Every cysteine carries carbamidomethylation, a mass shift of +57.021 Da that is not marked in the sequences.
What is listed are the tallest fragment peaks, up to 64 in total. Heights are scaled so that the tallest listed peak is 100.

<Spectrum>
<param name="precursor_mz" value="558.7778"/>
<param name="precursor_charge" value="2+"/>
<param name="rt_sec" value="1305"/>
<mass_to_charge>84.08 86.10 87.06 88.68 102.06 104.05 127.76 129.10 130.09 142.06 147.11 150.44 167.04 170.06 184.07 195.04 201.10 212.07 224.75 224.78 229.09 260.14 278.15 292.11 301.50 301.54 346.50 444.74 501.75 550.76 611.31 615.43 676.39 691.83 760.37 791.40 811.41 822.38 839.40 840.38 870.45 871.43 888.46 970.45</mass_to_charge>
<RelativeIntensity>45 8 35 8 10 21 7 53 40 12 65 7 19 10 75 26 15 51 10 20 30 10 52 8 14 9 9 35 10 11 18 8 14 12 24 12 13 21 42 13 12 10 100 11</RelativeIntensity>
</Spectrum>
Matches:
1) NNPDRLEMK | 0.99
Formula: C45H77N15O16S
Error: +1.5 ppm
Protein: Large ribosomal subunit protein bL33 (rpmG, A0ABY6I9W2)
Taxon: Streptomyces peucetius
Precursor neutral mass: 1115.541 Da
Order not fixed by the main ion series: R5-E7
Peaks accounted for: y7 = 888.46, y1 = 147.11, y1-18 = 129.10, y2 = 278.15, b2-17 = 212.07, immonium K-17 = 84.08, b7 = 839.40, y1-17 = 130.09, a1 = 87.06, y7(2+) = 444.74, b2 = 229.09, immonium M = 104.05, b7-17 = 822.38, a2 = 201.10, y5 = 676.39, a7 = 811.41, y6 = 791.40, y7-18 = 870.45, b8 = 970.45, y2-18 = 260.14, y8(2+) = 501.75, y7-17 = 871.43, immonium E = 102.06, immonium L/I = 86.10

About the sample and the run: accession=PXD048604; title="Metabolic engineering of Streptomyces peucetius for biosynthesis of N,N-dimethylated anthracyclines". The biological source of the sample is Streptomyces peucetius subsp. caesius. Biomass lysed in SDS buffer, chloroform-methanol precipitation, RapiGest, DTT/iodoacetamide, trypsin digestion, StageTip C18 desalting; nanoLC (HSS T3 C18) on Q Exactive HF, positive DDA, MaxQuant LFQ. Enzymatic digestion was performed using trypsin. Instrument and fragmentation method: Q Exactive HF, HCD.